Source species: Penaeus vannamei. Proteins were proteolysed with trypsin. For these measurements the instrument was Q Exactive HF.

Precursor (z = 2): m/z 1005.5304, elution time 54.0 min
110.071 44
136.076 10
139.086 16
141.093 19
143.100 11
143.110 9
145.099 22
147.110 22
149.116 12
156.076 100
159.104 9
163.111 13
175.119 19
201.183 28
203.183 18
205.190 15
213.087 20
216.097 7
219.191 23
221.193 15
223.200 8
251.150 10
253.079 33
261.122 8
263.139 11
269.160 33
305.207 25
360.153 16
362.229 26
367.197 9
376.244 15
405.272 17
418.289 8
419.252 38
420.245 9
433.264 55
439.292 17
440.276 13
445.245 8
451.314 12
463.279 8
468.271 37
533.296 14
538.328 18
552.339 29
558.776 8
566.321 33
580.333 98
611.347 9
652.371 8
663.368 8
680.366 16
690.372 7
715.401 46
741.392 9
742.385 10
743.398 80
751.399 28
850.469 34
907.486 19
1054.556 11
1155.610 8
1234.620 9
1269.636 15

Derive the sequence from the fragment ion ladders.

The 2+ precursor ion, m/z 1005.5304, has neutral mass 2009.046 Da.

y-ion ladder, read starting at the C-terminus, from H2O plus a proton (19.018):
y1 156.076: +137.058 = H
y2 269.160: +113.084 = L/I
y? 741.392: +472.232 = an unassigned stretch
From the last y ion to the whole peptide (MH+): 1268.66 = an unassigned stretch

The b ladder begins at 1.007 (a proton) and is read from the N-terminus:
b1 419.252: +418.245 = N with the terminal +304.21
b2 533.296: +114.044 = N
b3 680.366: +147.070 = F
b4 751.399: +71.033 = A
b5 850.469: +99.070 = V
b6 907.486: +57.017 = G
b7 1054.556: +147.070 = F
b8 1155.610: +101.054 = T
b9 1269.636: +114.026 = N

What the steps support is [iTRAQ8plex]-NNFAVGFTN[472.232 Da]LH; they leave the rest open. Leu and Ile weigh the same, so both are written L.

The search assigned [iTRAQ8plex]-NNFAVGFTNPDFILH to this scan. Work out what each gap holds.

472.232: PDFI, 472.232 by calculation
Its calculated mass is 2009.031 Da, and the precursor gives 2009.046.

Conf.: firm
Fragment matches: 110.071 -> imm(H) | 156.076 -> y1 | 251.150 -> y2-H2O | 269.160 -> y2 | 360.153 -> PDF internal | 419.252 -> b1 | 533.296 -> b2 | 652.371 -> a3 | 680.366 -> b3 | 741.392 -> y6 | 751.399 -> b4 | 850.469 -> b5 | 907.486 -> b6 | 1054.556 -> b7 | 1155.610 -> b8 | 1269.636 -> b9